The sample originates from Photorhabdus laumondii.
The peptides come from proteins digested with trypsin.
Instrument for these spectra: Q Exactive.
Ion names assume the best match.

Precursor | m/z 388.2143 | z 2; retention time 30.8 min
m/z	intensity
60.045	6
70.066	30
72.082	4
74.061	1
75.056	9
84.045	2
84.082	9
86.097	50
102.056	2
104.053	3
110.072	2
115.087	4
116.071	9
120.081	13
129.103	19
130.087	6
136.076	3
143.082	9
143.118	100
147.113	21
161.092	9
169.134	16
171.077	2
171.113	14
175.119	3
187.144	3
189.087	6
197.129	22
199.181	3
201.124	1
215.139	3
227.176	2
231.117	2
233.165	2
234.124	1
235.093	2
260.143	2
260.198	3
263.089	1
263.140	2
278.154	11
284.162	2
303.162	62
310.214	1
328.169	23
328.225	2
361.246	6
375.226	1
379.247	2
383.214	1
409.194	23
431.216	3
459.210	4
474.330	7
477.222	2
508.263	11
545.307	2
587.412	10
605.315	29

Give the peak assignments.
y1 = 147.113, y2 = 278.154, y3 = 409.194, y4 = 508.263, y5 = 605.315, y5^2 = 303.162, b2 = 171.113, y1-18 = 129.103, y1-17 = 130.087, y2-18 = 260.143, a2 = 143.118, int(PV-28) = 169.134, int(PV) = 197.129, int(VM) = 231.117, int(MM-28) = 235.093, int(MM) = 263.089, int(IPV) = 310.214, int(PVM) = 328.169, int(PVMM) = 459.210, immonium P = 70.066, immonium V = 72.082, immonium K-17 = 84.082, immonium L/I = 86.097, immonium M = 104.053

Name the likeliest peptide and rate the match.
GIPVMMK [0.99]

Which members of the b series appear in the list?
b2.

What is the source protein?
Fatty acid oxidation complex subunit alpha (fadB, Q7MZ92), residues 336 to 342.

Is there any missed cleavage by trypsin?
None present.

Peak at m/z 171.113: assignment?
m/z 171.113 is identified as b2, representing the first 2 residues (GI), charge 1+.